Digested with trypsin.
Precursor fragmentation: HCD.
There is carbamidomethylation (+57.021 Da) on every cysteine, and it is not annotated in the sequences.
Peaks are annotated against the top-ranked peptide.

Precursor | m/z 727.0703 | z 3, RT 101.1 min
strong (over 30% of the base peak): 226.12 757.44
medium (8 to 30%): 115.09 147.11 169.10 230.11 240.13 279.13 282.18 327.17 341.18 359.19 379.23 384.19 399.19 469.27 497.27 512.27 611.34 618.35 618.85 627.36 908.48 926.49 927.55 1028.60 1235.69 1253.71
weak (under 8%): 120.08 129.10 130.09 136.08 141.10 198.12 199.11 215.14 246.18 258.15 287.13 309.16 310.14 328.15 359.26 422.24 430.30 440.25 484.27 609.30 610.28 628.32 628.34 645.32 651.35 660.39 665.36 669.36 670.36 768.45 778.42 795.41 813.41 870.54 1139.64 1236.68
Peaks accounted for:
mz,ion
147.11,y1+ +K
246.18,y2+ +V
359.26,y3+ +L
430.30,y4+ +A
660.39,y6+ +TE
757.44,y7+ +P
379.23,y7++
870.54,y8+ +I
927.55,y9+ +G
1028.60,y10+ +T
1253.71,y12+ +PQ
627.36,y12++
258.15,b3+ +GSI
359.19,b4+ +T
645.32,b7+ +QGT
813.41,b9+ +PA
926.49,b10+ +L
129.10,y1-H2O+
130.09,y1-NH3+
1139.64,y11-NH3+
1235.69,y12-H2O+
1236.68,y12-NH3+
618.35,y12-H2O++
618.85,y12-NH3++
240.13,b3-H2O+
341.18,b4-H2O+
795.41,b9-H2O+
908.48,b10-H2O+
141.10,internal PA-CO
169.10,internal PA
198.12,internal PQ-CO
199.11,internal TP
215.14,internal IT
226.12,internal PQ
230.11,internal TQ
282.18,internal PAL
287.13,internal TQG
309.16,internal PQT-H2O
310.14,internal PTE-H2O
327.17,internal PQT
328.15,internal PTE
384.19,internal QGTP
399.19,internal PTEA
440.25,internal LPQT
497.27,internal PQTGI
512.27,internal PTEAL
611.34,internal PTEALV
Peptide: GSITQGTPALPQTGIPTEALVK, 99%
Modified residues: none; Elemental formula: C96H163N25O32; Matched intensity: 84%; Bonds covered: 14 of 21; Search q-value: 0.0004; Neutral mass: 2178.189 Da; Order not fixed by the main ion series: G1-I3, Q5-T7, P8-A9, P11-Q12, T17-E18